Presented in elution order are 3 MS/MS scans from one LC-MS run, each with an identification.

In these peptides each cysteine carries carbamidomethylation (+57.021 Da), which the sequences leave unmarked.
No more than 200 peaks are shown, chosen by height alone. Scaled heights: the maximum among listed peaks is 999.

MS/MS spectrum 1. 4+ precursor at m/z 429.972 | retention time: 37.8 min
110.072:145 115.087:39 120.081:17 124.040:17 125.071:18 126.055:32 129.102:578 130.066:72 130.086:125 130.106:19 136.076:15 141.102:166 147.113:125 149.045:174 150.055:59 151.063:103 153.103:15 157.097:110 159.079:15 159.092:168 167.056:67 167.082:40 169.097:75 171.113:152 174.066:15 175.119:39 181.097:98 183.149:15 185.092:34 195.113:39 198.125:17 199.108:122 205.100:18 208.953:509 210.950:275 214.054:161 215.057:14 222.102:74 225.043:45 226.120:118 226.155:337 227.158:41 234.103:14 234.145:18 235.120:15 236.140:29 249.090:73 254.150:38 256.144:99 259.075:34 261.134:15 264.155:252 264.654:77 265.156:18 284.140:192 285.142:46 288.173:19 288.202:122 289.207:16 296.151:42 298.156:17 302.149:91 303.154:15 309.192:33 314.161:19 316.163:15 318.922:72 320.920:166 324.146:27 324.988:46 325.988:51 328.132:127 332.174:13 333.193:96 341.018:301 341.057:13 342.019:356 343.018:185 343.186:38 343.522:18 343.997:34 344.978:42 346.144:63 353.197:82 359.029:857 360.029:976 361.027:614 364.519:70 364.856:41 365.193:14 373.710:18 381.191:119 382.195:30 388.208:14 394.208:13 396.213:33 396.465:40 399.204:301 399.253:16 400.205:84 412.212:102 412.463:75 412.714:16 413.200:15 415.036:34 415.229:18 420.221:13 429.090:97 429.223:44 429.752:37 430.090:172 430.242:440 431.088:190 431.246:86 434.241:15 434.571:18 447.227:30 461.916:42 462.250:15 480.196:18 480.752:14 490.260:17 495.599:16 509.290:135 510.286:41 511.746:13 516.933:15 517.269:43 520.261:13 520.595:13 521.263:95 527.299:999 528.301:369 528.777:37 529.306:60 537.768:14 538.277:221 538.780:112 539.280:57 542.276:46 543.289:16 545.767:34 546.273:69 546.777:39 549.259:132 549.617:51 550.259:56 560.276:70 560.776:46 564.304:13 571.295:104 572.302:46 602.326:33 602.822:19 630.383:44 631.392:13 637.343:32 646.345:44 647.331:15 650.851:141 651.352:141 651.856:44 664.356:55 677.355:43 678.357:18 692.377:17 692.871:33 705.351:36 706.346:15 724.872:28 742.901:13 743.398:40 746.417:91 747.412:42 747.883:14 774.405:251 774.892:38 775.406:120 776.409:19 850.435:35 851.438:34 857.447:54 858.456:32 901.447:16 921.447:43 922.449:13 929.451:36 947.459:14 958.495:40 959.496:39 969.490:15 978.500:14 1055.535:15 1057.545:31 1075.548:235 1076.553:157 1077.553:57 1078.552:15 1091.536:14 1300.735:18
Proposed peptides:
  APTM[+15.9949]PKPQWHPPWK: 0.99
Formula: C82H117N21O18S; Calculated monoisotopic mass: 1715.8606 Da; Backbone bonds with an ion: 11 of 13
Fragment ions: imm. H (110.072) | y1-H2O (129.102) | y1-NH3 (130.086) | y1-H2O isotope (130.106) | a2 (141.102) | y1 (147.113) | imm. W (159.092) | b2 (169.097) | y4++ (264.155) | y4++ isotope (264.654) | y4++ 2nd isotope (265.156) | y2-NH3 (316.163) | int. PTM[+15.9949]-H2O (328.132) | int. HPP (332.174) | y2 (333.193) | int. PTM[+15.9949] (346.144) | int. PPW (381.191) | int. PPW isotope (382.195) | y13++++ (412.212) | y13++++ isotope (412.463) | y13++++ 2nd isotope (412.714) | y10+++ (434.241) | y10+++ isotope (434.571) | y4-H2O (509.290) | y12+++ (516.933) | y4 (527.299) | y4 isotope (528.301) | y4 2nd isotope (529.306) | y8++ (538.277) | y8++ isotope (538.780) | y8++ 2nd isotope (539.280) | int. PQWH (549.259) | int. PQWH isotope (550.259) | int. PTM[+15.9949]PK (571.295) | int. PTM[+15.9949]PK isotope (572.302) | y9++ (602.326) | y9++ isotope (602.822) | int. PKPQW (637.343) | y5-NH3 (647.331) | y10++ (650.851) | y10++ isotope (651.352) | y10++ 2nd isotope (651.856) | y5 (664.356) | int. PKPQWH (774.405) | y12++ (774.892) | int. PKPQWH isotope (775.406) | int. PKPQWH 2nd isotope (776.409) | y6 (850.435) | y6 isotope (851.438) | y7 (978.500) | y8 (1075.548) | y8 isotope (1076.553) | y8 2nd isotope (1077.553) | y8 3rd isotope (1078.552)

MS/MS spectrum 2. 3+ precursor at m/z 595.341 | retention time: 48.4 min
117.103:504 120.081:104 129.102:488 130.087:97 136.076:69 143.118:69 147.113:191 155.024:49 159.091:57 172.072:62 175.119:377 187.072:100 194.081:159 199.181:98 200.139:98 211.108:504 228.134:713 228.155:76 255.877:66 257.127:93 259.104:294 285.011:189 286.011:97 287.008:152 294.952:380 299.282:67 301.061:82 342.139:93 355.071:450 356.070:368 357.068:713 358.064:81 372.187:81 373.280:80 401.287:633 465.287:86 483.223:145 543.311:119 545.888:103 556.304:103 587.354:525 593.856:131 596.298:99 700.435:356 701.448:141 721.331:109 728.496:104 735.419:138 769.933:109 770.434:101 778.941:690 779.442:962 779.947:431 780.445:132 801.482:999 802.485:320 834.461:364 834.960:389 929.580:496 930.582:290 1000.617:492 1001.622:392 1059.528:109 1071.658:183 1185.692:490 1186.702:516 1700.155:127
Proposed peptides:
  VQSGNINAAKTIADIIR: 0.99
Formula: C76H134N24O25; Calculated monoisotopic mass: 1782.9952 Da; Backbone bonds with an ion: 12 of 16
Fragment ions: int. GN (172.072) | y1 (175.119) | int. AD (187.072) | a2 (200.139) | b2-NH3 (211.108) | b2 (228.134) | int. NAA (257.127) | int. SGN (259.104) | b4 (372.187) | y3 (401.287) | y8++ (465.287) | y5 (587.354) | y6 (700.435) | y14++ (735.419) | y15-H2O++ (769.933) | y15-H2O++ isotope (770.434) | y15++ (778.941) | y15++ isotope (779.442) | y15++ 2nd isotope (779.947) | y15++ 3rd isotope (780.445) | y7 (801.482) | y7 isotope (802.485) | y16-NH3++ (834.461) | y16-NH3++ isotope (834.960) | y8 (929.580) | y8 isotope (930.582) | y9 (1000.617) | y9 isotope (1001.622) | y10 (1071.658) | y11 (1185.692) | y11 isotope (1186.702)

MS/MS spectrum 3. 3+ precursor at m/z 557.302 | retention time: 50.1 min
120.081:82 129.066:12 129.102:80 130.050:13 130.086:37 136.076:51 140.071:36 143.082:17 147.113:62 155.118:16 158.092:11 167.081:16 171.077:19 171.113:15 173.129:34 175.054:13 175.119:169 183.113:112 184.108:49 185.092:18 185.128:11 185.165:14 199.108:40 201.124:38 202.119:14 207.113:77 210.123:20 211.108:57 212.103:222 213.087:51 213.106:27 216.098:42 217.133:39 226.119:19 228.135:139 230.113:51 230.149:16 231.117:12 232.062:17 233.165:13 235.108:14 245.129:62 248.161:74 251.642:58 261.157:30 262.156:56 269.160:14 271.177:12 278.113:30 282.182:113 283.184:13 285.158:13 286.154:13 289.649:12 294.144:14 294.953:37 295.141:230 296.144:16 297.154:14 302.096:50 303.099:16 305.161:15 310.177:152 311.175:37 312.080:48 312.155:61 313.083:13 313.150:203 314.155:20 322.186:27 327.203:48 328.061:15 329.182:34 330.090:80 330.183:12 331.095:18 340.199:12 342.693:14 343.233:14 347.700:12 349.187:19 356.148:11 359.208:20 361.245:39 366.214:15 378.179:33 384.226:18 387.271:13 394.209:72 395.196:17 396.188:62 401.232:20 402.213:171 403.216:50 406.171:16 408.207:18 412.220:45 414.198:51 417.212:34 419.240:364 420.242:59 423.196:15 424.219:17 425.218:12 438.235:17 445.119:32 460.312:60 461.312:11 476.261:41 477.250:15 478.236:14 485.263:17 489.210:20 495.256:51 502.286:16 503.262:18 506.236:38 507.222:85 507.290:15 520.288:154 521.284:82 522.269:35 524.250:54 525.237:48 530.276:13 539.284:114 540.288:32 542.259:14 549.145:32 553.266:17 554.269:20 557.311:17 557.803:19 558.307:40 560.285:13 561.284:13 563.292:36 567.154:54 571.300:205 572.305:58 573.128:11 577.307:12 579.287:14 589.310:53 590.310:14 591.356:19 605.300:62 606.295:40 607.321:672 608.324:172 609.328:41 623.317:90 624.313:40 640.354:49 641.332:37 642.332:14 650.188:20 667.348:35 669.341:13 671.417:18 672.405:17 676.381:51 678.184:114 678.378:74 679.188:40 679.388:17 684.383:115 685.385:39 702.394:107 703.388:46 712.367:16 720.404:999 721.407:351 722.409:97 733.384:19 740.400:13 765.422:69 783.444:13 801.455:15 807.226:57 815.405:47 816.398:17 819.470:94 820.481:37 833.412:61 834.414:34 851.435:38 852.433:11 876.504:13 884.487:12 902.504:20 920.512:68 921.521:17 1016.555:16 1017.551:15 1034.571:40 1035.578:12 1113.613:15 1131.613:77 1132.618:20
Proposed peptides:
  [-17.0265]-QVVQTPNTVLSTPFR: 0.99
Formula: C75H120N20O23; Calculated monoisotopic mass: 1668.8835 Da; Backbone bonds with an ion: 13 of 14
Fragment ions: imm. F (120.081) | y1-NH3 (158.092) | int. TP-CO (171.113) | int. TV-CO (173.129) | y1 (175.119) | a2 (183.113) | int. PN-CO (184.108) | int. TP (199.108) | int. TV (201.124) | int. QT-CO (202.119) | y3++ (210.123) | b2 (211.108) | int. PN (212.103) | int. PN isotope (213.106) | int. NT (216.098) | int. PF-CO (217.133) | int. VQ (228.135) | int. QT (230.113) | int. QT isotope (231.117) | int. PF (245.129) | y4-H2O++ (251.642) | a3 (282.182) | a3 isotope (283.184) | int. TPN-H2O (295.141) | int. TPN-H2O isotope (296.144) | y2-NH3 (305.161) | b3 (310.177) | int. TPN (313.150) | int. TPN isotope (314.155) | y2 (322.186) | int. VVQ (327.203) | int. VQT (329.182) | int. VQT isotope (330.183) | y7-H2O++ (401.232) | y3-NH3 (402.213) | y3-NH3 isotope (403.216) | int. PNTV (412.220) | int. TPNT (414.198) | y3 (419.240) | y3 isotope (420.242) | b4 (438.235) | y4-NH3 (503.262) | y4 (520.288) | b5 (539.284) | b5 isotope (540.288) | y5-H2O (589.310) | y5-H2O isotope (590.310) | y5 (607.321) | y5 isotope (608.324) | y5 2nd isotope (609.328) | y6-H2O (702.394) | y6 (720.404) | y6 isotope (721.407) | y6 2nd isotope (722.409) | y7-H2O (801.455) | y7 (819.470) | y7 isotope (820.481) | b8-H2O (833.412) | b8-H2O isotope (834.414) | b8 (851.435) | b8 isotope (852.433) | y8-H2O (902.504) | y8 (920.512) | y8 isotope (921.521) | y9-H2O (1016.555) | y9-H2O isotope (1017.551) | y9 (1034.571) | y9 isotope (1035.578) | y10-H2O (1113.613) | y10 (1131.613) | y10 isotope (1132.618)

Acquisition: The biological material was derived from Homo sapiens. The proteins had been digested by trypsin. Fragmentation | HCD.